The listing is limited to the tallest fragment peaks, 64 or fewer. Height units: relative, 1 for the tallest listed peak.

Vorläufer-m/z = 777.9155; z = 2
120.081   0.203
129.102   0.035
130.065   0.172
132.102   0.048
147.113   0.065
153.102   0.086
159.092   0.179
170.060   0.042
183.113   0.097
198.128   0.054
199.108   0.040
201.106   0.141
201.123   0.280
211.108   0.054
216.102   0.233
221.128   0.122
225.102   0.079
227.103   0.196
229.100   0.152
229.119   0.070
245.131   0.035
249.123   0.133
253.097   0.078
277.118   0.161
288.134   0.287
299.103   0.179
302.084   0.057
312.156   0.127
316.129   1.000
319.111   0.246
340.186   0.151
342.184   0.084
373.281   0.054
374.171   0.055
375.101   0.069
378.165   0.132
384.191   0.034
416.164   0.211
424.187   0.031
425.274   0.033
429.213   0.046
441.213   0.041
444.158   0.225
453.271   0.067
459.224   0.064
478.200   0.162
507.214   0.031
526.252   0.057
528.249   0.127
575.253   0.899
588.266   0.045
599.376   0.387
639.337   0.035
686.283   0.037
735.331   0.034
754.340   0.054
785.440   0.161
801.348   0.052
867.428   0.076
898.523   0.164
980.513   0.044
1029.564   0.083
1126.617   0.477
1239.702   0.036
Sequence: WEIPMLGEPELLK [0.99]
Chemical formula: C73H115N15O20S; Monoisotopic mass: 1553.8164 Da; Precursor error: +0.1 ppm; Intensity explained: 38%; Bond coverage: 8 of 12; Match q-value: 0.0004
Labelled peaks: 316.129 = b2; 1126.617 = y10; 599.376 = y5; 288.134 = a2; 159.092 = Imm-W; 898.523 = y8; 785.440 = y7; 340.186 = int. EIP; 528.249 = int. PMLGE; 342.184 = int. IPM; 1029.564 = y9; 453.271 = int. PELL; 147.113 = y1; 373.281 = y3; 429.213 = b3; 1239.702 = y11; 129.102 = y1-H2O

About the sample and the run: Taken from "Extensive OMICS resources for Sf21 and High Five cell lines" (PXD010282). Organisms in this study: Spodoptera frugiperda and Trichoplusia ni. The sample: strain: Sf21; material: cells; extract: tryptic peptides, high pH reversed-phase prefractionated; method: MaxQuant Andromeda peak list, HCD FTMS. Peptides were generated by digestion with trypsin. These are deconvoluted peaks, so an ion of higher charge, the precursor included, can appear at its 1+ m/z.